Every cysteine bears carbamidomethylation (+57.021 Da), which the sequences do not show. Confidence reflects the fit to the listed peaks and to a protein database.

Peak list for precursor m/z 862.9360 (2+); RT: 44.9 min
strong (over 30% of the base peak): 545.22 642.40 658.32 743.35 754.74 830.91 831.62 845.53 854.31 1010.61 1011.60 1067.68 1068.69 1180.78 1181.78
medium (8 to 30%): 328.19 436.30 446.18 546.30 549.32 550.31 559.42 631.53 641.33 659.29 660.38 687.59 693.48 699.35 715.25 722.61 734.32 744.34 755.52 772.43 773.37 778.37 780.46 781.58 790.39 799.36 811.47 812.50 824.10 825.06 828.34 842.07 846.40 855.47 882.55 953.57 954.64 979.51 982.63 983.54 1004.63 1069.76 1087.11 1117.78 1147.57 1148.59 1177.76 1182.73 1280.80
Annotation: 436.30: y4; 549.32: y5 +I; 743.35: y7 +GH; 953.57: y9 +PL; 1010.61: y10 +G; 1067.68: y11 +G; 1180.78: y12 +L; 446.18: b4; 545.22: b5 +V; 658.32: b6 +L; 715.25: b7 +G; 772.43: b8 +G; 982.63: b10 +PL; 1148.59: a12; 754.74: y15 2+ or b15 2+; 854.31: precursor-H2O 2+; 659.29: b6 iso1; 744.34: y7 iso1; 1068.69: y11 iso1; 1181.78: y12 iso1
Top hit: GCPMVLGGPLGHIM(+15.99)AAK (prob. 99%)
Modifications: oxidation on M14; Molecular formula: C74H125N21O20S3; Monoisotopic mass: 1723.8572 Da; Share of listed intensity explained: 46%; Backbone bonds with an ion: 8 of 16; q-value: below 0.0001; Protein: Serine hydroxymethyltransferase (glyA, U1FBK2); Organism: Cutibacterium granulosum; Residues the ladder does not order: G1-M4, P9-L10, G11-H12, M14-K17

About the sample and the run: The sample material stems from Cutibacterium granulosum DSM 20700. The proteins were cleaved with trypsin. Spectra from Orbitrap Fusion Lumos, fragmentation method CID. Low-resolution MS/MS; allow 0.5 m/z on fragment masses.